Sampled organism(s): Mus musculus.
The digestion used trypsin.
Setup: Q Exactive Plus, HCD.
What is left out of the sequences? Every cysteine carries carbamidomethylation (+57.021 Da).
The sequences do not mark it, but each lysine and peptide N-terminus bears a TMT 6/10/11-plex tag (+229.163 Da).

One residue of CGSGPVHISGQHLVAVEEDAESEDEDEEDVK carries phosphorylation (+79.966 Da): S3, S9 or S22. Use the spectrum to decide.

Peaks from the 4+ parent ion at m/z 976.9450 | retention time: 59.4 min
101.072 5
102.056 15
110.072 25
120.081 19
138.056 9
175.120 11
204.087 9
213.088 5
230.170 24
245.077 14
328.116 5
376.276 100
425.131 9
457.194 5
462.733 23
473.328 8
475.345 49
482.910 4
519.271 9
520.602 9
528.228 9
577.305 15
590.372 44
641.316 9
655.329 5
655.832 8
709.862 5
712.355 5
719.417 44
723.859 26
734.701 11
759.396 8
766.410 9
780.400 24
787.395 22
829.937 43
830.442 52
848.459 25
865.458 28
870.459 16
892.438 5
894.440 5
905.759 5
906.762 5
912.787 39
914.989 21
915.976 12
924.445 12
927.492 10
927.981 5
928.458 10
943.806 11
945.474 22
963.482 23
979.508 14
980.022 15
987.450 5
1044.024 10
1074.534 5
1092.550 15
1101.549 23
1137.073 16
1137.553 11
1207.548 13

With the modification at S22, the peptide reads CGSGPVHISGQHLVAVEEDAES[+79.9663]EDEDEEDVK. ion(s): b12^2 at 723.859, b14^2 at 829.937 and b15^2 at 865.458 | fits: S22 | does not fit: S9. The evidence from b12^2 at 723.859, b14^2 at 829.937 and b15^2 at 865.458 fits S22 and not S3.

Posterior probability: 0.99
Explained peaks: 376.28: y1, 475.35: y2, 590.37: y3, 719.42: y4, 848.46: y5, 963.48: y6, 1207.55: y8, 787.40: b6, 924.45: b7, 462.73: b7^2, 519.27: b8^2, 655.33: b11^2, 723.86: b12^2, 482.91: b12^3, 780.40: b13^2, 520.60: b13^3, 829.94: b14^2, 865.46: b15^2, 577.31: b15^3, 914.99: b16^2, 979.51: b17^2, 1044.02: b18^2, 1101.55: b19^2, 734.70: b19^3, 1137.07: b20^2, 830.44: y5-H2O, 945.47: y6-H2O, 1092.55: b19-H2O^2, 245.08: internal ED, 101.07: imm(Q), 102.06: imm(E), 110.07: imm(H), 230.17: intact tag